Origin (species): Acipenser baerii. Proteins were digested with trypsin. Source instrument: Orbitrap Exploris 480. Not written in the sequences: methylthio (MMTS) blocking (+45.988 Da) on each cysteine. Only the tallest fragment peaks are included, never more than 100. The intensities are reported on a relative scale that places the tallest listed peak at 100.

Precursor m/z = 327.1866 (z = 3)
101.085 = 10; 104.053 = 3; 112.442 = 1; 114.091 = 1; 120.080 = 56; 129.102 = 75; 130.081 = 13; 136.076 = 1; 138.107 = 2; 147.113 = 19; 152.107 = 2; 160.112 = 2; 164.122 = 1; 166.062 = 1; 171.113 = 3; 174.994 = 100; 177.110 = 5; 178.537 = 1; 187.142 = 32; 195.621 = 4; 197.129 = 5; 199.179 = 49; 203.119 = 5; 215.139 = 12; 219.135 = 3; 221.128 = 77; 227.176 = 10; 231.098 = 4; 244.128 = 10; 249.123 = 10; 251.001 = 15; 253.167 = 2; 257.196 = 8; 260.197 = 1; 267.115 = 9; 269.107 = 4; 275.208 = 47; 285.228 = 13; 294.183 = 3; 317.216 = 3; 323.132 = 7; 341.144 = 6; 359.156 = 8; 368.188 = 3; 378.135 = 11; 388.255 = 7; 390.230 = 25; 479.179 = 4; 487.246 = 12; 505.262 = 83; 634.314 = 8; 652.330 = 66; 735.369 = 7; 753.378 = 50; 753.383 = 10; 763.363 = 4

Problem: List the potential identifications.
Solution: IITFN[+0.9840]DKK
Posterior probability: 0.99

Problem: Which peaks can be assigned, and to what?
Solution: 120.080 -> immonium F, 129.102 -> y1-H2O, 138.107 -> y2^2+, 147.113 -> y1, 187.142 -> internal IT-CO, 195.621 -> y3^2+, 197.129 -> internal IT-H2O, 199.179 -> a2, 215.139 -> internal IT, 221.128 -> internal TF-CO, 227.176 -> b2, 244.128 -> y4-H2O^2+, 249.123 -> internal TF, 257.196 -> y2-H2O, 275.208 -> y2, 359.156 -> internal N[+0.9840]DK, 368.188 -> y6-H2O^2+, 390.230 -> y3, 479.179 -> internal TFN[+0.9840]D, 505.262 -> y4, 634.314 -> y5-H2O, 652.330 -> y5, 735.369 -> y6-H2O, 753.378 -> y6

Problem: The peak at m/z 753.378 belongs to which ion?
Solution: m/z: 753.378 | Ion: y6 | Description: the last 6 residues (TFNDKK), charge 1+